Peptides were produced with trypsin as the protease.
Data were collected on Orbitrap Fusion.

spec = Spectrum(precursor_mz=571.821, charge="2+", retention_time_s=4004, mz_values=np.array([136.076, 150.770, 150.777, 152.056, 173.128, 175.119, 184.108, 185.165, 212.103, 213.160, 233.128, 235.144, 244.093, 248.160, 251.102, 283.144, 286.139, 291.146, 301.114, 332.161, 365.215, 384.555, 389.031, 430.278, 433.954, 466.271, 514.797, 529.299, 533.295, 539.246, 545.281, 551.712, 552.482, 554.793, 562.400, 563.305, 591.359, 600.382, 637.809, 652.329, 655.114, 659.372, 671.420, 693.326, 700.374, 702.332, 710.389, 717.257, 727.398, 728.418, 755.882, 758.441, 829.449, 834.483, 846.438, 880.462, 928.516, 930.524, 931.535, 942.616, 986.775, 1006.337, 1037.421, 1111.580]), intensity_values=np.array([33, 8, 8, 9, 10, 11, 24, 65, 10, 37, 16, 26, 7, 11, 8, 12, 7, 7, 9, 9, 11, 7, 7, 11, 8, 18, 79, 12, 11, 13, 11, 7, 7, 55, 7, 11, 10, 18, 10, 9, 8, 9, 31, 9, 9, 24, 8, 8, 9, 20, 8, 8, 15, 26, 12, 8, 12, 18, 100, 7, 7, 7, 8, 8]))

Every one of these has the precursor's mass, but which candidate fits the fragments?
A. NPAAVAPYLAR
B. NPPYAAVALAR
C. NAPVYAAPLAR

B

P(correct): 0.99
What each peak is: y1 = 175.12, y4 = 430.28, y6 = 600.38, y7 = 671.42, y8 = 834.48, y9 = 931.54, y9++ = 466.27, y10++ = 514.80, b2 = 212.10, b3-H2O = 291.15, b9-NH3 = 880.46, a2 = 184.11, precursor-NH3++ = 563.31, internal PYA = 332.16, Imm-Y = 136.08